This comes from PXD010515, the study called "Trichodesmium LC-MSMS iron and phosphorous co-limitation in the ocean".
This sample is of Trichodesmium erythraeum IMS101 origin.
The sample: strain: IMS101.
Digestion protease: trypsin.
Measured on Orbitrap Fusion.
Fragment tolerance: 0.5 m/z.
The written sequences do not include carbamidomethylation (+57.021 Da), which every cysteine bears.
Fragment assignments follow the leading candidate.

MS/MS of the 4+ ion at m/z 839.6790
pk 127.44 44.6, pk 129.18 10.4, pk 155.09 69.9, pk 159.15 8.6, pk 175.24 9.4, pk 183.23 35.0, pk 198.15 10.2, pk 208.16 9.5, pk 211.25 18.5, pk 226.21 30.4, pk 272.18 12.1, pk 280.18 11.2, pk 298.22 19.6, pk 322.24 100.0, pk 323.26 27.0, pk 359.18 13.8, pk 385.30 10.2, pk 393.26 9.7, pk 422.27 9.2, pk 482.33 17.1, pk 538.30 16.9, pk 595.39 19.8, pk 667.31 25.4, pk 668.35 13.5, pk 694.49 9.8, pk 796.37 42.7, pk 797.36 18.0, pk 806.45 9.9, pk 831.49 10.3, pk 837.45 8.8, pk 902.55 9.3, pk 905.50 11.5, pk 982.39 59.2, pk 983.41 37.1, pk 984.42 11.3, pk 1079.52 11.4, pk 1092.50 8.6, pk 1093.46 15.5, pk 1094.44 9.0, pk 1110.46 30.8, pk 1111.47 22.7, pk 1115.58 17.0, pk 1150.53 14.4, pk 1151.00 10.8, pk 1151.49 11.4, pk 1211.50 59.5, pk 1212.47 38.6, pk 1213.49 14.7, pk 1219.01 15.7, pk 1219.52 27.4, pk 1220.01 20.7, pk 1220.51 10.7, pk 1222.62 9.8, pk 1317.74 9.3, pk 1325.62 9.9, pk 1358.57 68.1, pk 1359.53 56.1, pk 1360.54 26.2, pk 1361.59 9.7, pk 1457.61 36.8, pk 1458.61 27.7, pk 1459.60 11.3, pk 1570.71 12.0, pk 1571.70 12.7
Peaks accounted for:
mz,ion
175.24,y1 +R
322.24,y2 +F
538.30,y4 +TD
667.31,y5 +E
796.37,y6 +E
982.39,y7 +W
1110.46,y8 +Q
1211.50,y9 +T
1358.57,y10 +F
1457.61,y11 +V
1570.71,y12 +L
1150.53,y19 2+
1219.52,y20 2+ +H
1325.62,y22 2+ +LV
155.09,b2 +GP
226.21,b3 +A
1092.50,y8-H2O
1093.46,y8-NH3
208.16,b3-H2O
198.15,a3
159.15,imm(W)
668.35,y5 iso1
797.36,y6 iso1
983.41,y7 iso1
1094.44,y8-NH3 iso1
1111.47,y8 iso1
1212.47,y9 iso1
1359.53,y10 iso1
1458.61,y11 iso1
1571.70,y12 iso1
Match: GPAPLSLALVHANVSDDKLVFTQWEETDFR
Conf.: high
Next best: -
Modified residues: none; Chemical formula: C152H231N39O47; Theoretical neutral mass: 3354.6885 Da; Explained intensity: 64%; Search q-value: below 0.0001; Source protein: Cytochrome b6-f complex iron-sulfur subunit (petC, Q114L6); Taxon: Trichodesmium erythraeum; Observed mass: 3354.687 Da; Order not shown by the fragments: G1-P2, P4-A8, L9-V10, A12-K18, T27-D28